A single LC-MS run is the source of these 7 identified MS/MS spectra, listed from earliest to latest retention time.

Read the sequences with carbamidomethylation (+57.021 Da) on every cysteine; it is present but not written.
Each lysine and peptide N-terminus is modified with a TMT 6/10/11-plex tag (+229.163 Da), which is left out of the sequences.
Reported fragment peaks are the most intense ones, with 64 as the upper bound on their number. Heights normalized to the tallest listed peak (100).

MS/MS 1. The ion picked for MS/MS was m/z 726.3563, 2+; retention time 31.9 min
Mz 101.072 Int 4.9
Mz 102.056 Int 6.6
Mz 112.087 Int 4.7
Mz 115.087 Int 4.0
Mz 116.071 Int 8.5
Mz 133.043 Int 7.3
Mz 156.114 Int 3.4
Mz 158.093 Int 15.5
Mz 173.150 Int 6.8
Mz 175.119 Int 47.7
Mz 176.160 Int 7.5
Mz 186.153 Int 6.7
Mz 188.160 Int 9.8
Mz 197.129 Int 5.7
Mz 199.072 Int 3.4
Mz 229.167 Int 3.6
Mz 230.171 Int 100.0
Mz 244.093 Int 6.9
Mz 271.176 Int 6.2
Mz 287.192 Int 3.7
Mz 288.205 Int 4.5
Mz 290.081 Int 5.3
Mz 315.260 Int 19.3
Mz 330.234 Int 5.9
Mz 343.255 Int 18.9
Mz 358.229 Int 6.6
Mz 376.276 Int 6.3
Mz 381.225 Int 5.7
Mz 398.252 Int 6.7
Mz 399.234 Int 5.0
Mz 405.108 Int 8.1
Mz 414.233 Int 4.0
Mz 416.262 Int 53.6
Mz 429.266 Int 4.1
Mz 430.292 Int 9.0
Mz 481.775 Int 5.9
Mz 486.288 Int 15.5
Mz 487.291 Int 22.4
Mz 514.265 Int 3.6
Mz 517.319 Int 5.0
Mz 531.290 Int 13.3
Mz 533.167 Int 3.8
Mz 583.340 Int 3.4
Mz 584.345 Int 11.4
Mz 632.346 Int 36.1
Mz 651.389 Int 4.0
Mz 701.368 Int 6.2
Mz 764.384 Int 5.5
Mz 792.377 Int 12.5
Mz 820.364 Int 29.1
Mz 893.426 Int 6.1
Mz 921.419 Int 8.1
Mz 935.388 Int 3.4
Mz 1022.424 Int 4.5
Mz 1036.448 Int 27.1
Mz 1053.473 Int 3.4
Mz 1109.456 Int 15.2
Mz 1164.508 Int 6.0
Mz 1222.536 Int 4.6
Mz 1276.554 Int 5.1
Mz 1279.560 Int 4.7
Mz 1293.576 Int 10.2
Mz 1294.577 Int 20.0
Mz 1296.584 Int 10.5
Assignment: LSSDCEDQIR (prob. 0.99)
Fragment assignments: 175.119 -> y1, 288.205 -> y2, 416.262 -> y3, 531.290 -> y4, 820.364 -> y6, 935.388 -> y7, 1022.424 -> y8, 1109.456 -> y9, 343.255 -> b1, 430.292 -> b2, 517.319 -> b3, 632.346 -> b4, 792.377 -> b5, 921.419 -> b6, 1036.448 -> b7, 1164.508 -> b8, 158.093 -> y1-NH3, 271.176 -> y2-NH3, 398.252 -> y3-H2O, 399.234 -> y3-NH3, 514.265 -> y4-NH3, 315.260 -> a1, 764.384 -> a5, 893.426 -> a6, 244.093 -> internal-DQ, 290.081 -> internal-CE, 405.108 -> internal-DCE, 533.167 -> internal-CEDQ, 101.072 -> imm(Q), 102.056 -> imm(E), 112.087 -> imm(R-NH3), 133.043 -> imm(C(cam)), 230.171 -> cleaved tag

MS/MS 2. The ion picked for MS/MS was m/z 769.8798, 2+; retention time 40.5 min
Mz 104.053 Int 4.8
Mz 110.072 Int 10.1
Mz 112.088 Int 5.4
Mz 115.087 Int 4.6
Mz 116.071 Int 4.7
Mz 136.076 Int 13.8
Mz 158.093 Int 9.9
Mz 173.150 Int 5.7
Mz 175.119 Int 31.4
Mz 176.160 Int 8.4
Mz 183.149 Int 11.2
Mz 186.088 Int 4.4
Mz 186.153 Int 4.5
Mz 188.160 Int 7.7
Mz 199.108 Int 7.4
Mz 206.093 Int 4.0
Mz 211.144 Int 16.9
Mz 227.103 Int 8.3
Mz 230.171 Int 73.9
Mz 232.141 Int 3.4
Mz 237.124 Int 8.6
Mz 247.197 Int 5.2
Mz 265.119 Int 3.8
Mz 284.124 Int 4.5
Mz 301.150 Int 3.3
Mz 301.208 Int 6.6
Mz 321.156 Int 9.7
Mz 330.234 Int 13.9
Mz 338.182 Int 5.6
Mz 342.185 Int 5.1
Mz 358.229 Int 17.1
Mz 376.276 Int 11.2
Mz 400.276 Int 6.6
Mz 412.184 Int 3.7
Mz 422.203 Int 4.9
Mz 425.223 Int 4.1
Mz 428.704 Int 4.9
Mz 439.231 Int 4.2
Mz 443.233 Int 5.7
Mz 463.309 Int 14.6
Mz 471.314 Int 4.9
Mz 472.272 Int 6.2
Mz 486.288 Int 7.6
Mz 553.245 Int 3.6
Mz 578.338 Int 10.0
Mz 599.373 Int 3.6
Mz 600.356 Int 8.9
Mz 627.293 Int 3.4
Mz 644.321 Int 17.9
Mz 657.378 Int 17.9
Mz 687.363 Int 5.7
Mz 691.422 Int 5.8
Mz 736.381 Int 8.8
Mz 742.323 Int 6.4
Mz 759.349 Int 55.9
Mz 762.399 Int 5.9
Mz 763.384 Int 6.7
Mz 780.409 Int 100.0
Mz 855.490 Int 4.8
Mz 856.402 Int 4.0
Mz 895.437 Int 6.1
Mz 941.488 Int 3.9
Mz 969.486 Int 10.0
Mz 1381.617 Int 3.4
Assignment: QNGDDPLMTYR (prob. 0.99)
Fragment assignments: 175.119 -> y1, 338.182 -> y2, 439.231 -> y3, 342.185 -> y5²⁺, 780.409 -> y6, 895.437 -> y7, 358.229 -> b1, 472.272 -> b2, 644.321 -> b4, 759.349 -> b5, 856.402 -> b6, 969.486 -> b7, 158.093 -> y1-NH3, 321.156 -> y2-NH3, 422.203 -> y3-NH3, 553.245 -> y4-NH3, 762.399 -> y6-H2O, 763.384 -> y6-NH3, 627.293 -> b4-NH3, 742.323 -> b5-NH3, 330.234 -> a1, 941.488 -> a7, 183.149 -> internal-PL-CO, 211.144 -> internal-PL, 237.124 -> internal-TY-CO, 265.119 -> internal-TY, 443.233 -> internal-PLMT, 104.053 -> imm(M), 112.088 -> imm(R-NH3), 136.076 -> imm(Y), 230.171 -> cleaved tag

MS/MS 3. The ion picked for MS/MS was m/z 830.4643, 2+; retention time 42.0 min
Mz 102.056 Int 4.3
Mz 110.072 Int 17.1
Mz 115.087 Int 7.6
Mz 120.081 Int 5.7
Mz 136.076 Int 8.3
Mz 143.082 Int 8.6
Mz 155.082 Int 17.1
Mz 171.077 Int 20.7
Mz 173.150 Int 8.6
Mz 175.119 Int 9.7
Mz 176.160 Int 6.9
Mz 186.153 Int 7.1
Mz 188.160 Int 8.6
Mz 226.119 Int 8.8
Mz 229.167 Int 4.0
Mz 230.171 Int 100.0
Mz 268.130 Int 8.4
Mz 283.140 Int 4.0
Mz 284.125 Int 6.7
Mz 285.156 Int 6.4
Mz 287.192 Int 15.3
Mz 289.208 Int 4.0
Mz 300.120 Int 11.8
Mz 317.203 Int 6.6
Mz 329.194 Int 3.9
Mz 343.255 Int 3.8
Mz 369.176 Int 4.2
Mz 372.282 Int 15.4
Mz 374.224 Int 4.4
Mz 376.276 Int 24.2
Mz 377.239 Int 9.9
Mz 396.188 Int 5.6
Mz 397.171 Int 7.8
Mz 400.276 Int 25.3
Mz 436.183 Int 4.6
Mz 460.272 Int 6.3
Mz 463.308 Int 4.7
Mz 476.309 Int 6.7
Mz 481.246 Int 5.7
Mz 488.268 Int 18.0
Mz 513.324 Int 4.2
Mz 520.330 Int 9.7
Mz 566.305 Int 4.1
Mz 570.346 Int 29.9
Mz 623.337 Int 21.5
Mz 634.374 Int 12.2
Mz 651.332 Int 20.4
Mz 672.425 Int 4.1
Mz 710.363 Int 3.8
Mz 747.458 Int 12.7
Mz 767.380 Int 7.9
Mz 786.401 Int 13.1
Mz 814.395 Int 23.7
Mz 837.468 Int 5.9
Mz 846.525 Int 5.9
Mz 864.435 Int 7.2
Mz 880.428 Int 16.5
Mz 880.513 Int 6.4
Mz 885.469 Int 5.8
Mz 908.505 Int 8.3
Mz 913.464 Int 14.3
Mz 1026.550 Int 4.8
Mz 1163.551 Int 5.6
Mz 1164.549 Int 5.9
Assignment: SGNYYVLNGSK (prob. 0.99)
Fragment assignments: 376.276 -> y1, 463.308 -> y2, 520.330 -> y3, 634.374 -> y4, 747.458 -> y5, 846.525 -> y6, 317.203 -> b1, 374.224 -> b2, 488.268 -> b3, 651.332 -> b4, 814.395 -> b5, 913.464 -> b6, 1026.550 -> b7, 289.208 -> a1, 460.272 -> a3, 623.337 -> a4, 786.401 -> a5, 885.469 -> a6, 285.156 -> internal-LNG, 136.076 -> imm(Y), 230.171 -> cleaved tag

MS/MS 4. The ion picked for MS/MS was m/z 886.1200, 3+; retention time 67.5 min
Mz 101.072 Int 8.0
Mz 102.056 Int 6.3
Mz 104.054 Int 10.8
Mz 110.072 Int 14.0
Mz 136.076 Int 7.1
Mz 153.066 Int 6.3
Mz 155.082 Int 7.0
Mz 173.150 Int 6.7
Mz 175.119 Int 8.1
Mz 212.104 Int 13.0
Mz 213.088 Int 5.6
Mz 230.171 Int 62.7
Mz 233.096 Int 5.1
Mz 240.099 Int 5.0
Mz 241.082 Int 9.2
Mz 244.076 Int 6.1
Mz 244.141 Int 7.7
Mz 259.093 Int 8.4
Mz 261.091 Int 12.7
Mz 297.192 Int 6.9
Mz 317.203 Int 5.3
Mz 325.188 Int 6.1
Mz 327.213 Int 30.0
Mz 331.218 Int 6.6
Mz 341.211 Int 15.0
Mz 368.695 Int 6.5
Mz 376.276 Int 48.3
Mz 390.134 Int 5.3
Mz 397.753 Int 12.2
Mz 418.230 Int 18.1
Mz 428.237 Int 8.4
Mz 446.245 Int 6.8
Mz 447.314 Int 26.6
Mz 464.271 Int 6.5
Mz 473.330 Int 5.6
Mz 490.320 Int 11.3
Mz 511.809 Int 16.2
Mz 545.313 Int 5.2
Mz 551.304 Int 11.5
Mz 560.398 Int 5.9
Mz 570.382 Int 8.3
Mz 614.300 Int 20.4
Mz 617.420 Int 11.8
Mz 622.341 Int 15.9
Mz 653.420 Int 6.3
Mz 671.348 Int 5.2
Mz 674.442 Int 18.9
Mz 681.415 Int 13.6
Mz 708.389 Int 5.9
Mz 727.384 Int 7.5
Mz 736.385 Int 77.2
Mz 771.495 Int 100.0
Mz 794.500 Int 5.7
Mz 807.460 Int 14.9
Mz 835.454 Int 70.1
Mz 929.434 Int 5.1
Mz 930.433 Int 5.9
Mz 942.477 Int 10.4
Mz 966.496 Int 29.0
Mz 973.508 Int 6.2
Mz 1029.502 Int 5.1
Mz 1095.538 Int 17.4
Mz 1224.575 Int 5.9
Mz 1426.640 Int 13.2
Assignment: SFSANVMEESDVCTVPGGLAK (prob. 0.99)
Fragment assignments: 376.276 -> y1, 447.314 -> y2, 560.398 -> y3, 617.420 -> y4, 674.442 -> y5, 771.495 -> y6, 317.203 -> b1, 464.271 -> b2, 551.304 -> b3, 622.341 -> b4, 736.385 -> b5, 835.454 -> b6, 966.496 -> b7, 1095.538 -> b8, 1224.575 -> b9, 1426.640 -> b11, 708.389 -> a5, 807.460 -> a6, 155.082 -> internal-PG, 212.104 -> internal-PGG, 233.096 -> internal-ME-CO, 241.082 -> internal-EE-H2O, 259.093 -> internal-EE, 261.091 -> internal-ME, 325.188 -> internal-PGGL, 390.134 -> internal-MEE, 102.056 -> imm(E), 104.054 -> imm(M), 230.171 -> cleaved tag

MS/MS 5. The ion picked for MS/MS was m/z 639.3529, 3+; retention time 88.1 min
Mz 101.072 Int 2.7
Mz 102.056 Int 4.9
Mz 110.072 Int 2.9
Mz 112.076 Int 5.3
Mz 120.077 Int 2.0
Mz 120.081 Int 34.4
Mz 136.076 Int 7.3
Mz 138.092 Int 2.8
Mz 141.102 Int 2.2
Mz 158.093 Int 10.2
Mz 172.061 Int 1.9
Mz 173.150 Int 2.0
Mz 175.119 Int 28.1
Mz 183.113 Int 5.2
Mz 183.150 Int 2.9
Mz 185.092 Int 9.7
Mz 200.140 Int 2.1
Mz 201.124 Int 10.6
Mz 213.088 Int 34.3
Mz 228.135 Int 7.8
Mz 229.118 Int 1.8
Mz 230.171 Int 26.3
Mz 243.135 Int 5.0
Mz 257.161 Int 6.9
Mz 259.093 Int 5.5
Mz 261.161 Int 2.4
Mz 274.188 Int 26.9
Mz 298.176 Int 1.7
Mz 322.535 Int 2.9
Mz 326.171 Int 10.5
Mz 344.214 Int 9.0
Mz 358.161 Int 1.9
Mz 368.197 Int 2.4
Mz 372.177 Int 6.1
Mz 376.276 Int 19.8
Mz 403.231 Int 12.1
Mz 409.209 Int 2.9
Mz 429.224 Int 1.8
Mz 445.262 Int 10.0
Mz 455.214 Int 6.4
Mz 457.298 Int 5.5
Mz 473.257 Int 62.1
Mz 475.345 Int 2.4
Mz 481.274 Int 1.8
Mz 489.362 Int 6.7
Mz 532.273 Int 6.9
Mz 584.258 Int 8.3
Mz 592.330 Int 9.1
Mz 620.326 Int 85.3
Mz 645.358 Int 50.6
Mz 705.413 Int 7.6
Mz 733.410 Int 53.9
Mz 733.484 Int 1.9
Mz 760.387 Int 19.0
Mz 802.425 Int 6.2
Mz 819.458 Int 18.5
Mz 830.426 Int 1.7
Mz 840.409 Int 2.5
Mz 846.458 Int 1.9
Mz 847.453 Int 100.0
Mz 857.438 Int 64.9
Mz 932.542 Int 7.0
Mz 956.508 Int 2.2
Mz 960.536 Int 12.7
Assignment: NEFLNLVPDIEEVR (prob. 0.99)
Fragment assignments: 175.119 -> y1, 274.188 -> y2, 403.231 -> y3, 532.273 -> y4, 645.358 -> y5, 760.387 -> y6, 857.438 -> y7, 429.224 -> y7²⁺, 956.508 -> y8, 344.214 -> b1, 473.257 -> b2, 620.326 -> b3, 733.410 -> b4, 847.453 -> b5, 960.536 -> b6, 158.093 -> y1-NH3, 257.161 -> y2-NH3, 840.409 -> y7-NH3, 830.426 -> b5-NH3, 445.262 -> a2, 705.413 -> a4, 819.458 -> a5, 932.542 -> a6, 185.092 -> internal-PD-CO, 200.140 -> internal-LN-CO, 201.124 -> internal-DI-CO, 213.088 -> internal-PD, 228.135 -> internal-LN, 229.118 -> internal-DI, 243.135 -> internal-IE, 259.093 -> internal-EE, 261.161 -> internal-FL, 326.171 -> internal-PDI, 358.161 -> internal-DIE, 372.177 -> internal-IEE, 455.214 -> internal-PDIE, 584.258 -> internal-PDIEE, 102.056 -> imm(E), 120.081 -> imm(F), 230.171 -> cleaved tag

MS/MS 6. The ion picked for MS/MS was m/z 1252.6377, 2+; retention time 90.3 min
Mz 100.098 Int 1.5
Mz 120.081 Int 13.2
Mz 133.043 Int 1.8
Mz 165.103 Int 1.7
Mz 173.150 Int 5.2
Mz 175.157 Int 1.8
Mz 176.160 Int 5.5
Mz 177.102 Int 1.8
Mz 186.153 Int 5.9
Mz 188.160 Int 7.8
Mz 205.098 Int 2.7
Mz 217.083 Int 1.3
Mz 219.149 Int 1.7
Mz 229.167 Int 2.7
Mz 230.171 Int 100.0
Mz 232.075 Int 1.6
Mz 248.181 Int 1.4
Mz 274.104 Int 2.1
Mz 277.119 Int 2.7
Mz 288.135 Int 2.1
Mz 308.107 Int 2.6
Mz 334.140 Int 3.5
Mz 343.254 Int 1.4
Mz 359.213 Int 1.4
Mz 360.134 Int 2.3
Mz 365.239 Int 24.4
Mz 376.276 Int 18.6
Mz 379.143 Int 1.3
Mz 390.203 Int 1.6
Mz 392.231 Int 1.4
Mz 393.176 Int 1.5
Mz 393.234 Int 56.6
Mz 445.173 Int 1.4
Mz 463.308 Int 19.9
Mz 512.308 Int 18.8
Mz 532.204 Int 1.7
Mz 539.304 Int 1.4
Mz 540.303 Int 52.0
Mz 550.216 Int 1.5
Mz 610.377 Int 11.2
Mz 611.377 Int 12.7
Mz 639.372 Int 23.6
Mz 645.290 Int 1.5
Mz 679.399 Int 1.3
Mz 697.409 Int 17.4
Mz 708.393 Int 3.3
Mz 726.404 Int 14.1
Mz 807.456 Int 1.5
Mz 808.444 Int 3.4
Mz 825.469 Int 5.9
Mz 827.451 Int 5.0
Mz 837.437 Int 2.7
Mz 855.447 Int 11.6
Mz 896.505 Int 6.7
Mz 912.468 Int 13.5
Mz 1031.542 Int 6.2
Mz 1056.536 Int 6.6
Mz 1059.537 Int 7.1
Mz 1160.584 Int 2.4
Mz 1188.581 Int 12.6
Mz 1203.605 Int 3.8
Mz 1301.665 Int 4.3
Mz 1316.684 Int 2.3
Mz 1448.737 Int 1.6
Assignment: YFVSEGFELFCAQSFSK (prob. 0.99)
Fragment assignments: 376.276 -> y1, 463.308 -> y2, 610.377 -> y3, 697.409 -> y4, 825.469 -> y5, 896.505 -> y6, 1056.536 -> y7, 1203.605 -> y8, 1316.684 -> y9, 393.234 -> b1, 540.303 -> b2, 639.372 -> b3, 726.404 -> b4, 855.447 -> b5, 912.468 -> b6, 1059.537 -> b7, 1188.581 -> b8, 1301.665 -> b9, 1448.737 -> b10, 679.399 -> y4-H2O, 807.456 -> y5-H2O, 808.444 -> y5-NH3, 708.393 -> b4-H2O, 837.437 -> b5-H2O, 365.239 -> a1, 512.308 -> a2, 611.377 -> a3, 827.451 -> a5, 1031.542 -> a7, 1160.584 -> a8, 177.102 -> internal-GF-CO, 205.098 -> internal-GF, 217.083 -> internal-SE, 232.075 -> internal-CA, 274.104 -> internal-SEG, 277.119 -> internal-FE, 308.107 -> internal-FC, 334.140 -> internal-EGF, 360.134 -> internal-CAQ, 379.143 -> internal-FCA, 390.203 -> internal-FEL, 120.081 -> imm(F), 133.043 -> imm(C(cam)), 230.171 -> cleaved tag

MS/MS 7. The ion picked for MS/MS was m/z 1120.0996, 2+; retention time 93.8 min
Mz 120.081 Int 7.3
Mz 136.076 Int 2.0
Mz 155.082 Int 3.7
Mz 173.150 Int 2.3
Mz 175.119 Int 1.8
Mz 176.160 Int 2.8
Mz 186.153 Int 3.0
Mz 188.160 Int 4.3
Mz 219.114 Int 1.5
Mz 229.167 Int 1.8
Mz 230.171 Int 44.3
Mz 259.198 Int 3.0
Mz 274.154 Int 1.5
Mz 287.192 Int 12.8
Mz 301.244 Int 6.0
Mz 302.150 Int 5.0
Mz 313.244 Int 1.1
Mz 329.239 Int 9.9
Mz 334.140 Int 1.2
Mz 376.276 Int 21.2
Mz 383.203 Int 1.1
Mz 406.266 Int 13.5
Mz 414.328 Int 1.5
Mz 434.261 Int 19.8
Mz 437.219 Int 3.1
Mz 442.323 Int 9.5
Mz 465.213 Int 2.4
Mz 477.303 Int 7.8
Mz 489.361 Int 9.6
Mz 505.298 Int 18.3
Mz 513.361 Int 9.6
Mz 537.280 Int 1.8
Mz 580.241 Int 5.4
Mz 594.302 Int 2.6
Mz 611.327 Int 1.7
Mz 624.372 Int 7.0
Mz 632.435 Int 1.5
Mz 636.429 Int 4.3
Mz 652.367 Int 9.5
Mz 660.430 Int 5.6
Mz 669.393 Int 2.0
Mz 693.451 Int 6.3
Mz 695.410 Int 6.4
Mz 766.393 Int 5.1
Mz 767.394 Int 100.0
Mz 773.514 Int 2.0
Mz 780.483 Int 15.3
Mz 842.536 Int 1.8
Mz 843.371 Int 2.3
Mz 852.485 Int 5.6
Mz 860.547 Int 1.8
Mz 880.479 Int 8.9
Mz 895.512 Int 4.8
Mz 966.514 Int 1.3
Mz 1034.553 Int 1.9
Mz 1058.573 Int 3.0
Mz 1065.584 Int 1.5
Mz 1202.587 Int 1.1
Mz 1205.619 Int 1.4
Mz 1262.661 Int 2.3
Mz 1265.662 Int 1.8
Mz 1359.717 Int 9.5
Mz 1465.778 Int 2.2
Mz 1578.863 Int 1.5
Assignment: GFAFDIPGFYDSGFLK (prob. 0.99)
Fragment assignments: 376.276 -> y1, 489.361 -> y2, 636.429 -> y3, 693.451 -> y4, 780.483 -> y5, 895.512 -> y6, 1058.573 -> y7, 1262.661 -> y9, 1359.717 -> y10, 287.192 -> b1, 434.261 -> b2, 505.298 -> b3, 652.367 -> b4, 767.394 -> b5, 880.479 -> b6, 1034.553 -> b8, 259.198 -> a1, 406.266 -> a2, 477.303 -> a3, 624.372 -> a4, 852.485 -> a6, 155.082 -> internal-PG, 219.114 -> internal-FA, 302.150 -> internal-PGF, 334.140 -> internal-AFD, 465.213 -> internal-PGFY, 580.241 -> internal-PGFYD, 120.081 -> imm(F), 136.076 -> imm(Y), 230.171 -> cleaved tag

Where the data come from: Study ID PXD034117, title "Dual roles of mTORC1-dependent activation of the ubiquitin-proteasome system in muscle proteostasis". Sample species: Mus musculus. Gastrocnemius or tibialis anterior lysed in SDC, trypsin digested, TMT 10-plex labeled, high-pH fractionated into 12 fractions; nanoLC (EASY-nLC 1000, C18, 90 min gradient) on Q Exactive HF, HCD. Sample conditions: material: skeletal muscle. Digestion was done with trypsin. Note that the instrument was Q Exactive HF.